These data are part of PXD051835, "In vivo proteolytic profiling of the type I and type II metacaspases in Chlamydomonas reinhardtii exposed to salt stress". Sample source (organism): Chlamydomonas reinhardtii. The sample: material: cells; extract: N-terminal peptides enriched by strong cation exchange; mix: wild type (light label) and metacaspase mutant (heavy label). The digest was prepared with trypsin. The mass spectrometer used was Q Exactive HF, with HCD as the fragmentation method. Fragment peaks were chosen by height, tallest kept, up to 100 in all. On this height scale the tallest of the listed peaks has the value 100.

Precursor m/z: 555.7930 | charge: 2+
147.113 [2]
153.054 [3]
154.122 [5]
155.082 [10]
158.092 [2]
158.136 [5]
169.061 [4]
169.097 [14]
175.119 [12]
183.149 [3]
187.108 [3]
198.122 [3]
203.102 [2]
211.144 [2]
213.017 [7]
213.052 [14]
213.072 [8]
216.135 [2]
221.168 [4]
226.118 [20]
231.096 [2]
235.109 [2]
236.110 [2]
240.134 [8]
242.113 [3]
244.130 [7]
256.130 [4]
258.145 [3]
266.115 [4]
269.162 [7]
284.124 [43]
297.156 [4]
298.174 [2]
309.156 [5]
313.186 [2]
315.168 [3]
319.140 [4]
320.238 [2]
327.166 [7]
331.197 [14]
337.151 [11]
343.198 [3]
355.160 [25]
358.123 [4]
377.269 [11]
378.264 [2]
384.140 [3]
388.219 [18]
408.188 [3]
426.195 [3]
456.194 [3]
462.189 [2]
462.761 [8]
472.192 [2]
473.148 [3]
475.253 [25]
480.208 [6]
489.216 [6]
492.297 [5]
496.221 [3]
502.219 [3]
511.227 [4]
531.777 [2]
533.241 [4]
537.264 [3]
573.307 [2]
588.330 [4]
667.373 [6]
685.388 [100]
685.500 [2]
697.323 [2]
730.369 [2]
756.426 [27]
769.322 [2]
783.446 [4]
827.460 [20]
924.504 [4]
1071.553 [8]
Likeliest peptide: (+42.01)-SGPAAPLSGPSK, firm, 99%
Formula: C48H79N13O17 | Theoretical neutral mass: 1109.5717 Da | Matched intensity: 68% | Cleavages seen: 9 of 11 | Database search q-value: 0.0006 | Source protein: Mitochondrial carrier protein (CHLRE_02g094250v5, A0A2K3E1H9) | Protein positions: 2-13 | Protein's organism: Chlamydomonas reinhardtii | Precursor neutral mass: 1109.571 Da
Peaks accounted for:
* 147.11 = y1
* 155.08 = GP internal
* 169.06 = b2-18
* 169.10 = PA internal
* 183.15 = PL-28 internal
* 211.14 = PL internal
* 216.14 = y2-18
* 226.12 = GPA internal
* 240.13 = PAA internal
* 242.11 = SGP internal
* 256.13 = a3
* 258.15 = LSG internal
* 266.12 = b3-18
* 284.12 = b3
* 297.16 = GPAA internal
* 298.17 = PLS internal
* 313.19 = y3-18
* 327.17 = a4
* 331.20 = y3
* 337.15 = b4-18
* 343.20 = y7^2
* 355.16 = b4
* 388.22 = y4
* 408.19 = b5-18
* 426.20 = b5
* 462.76 = y10^2
* 475.25 = y5
* 588.33 = y6
* 667.37 = y7-18
* 685.39 = y7
* 756.43 = y8
* 827.46 = y9
* 924.50 = y10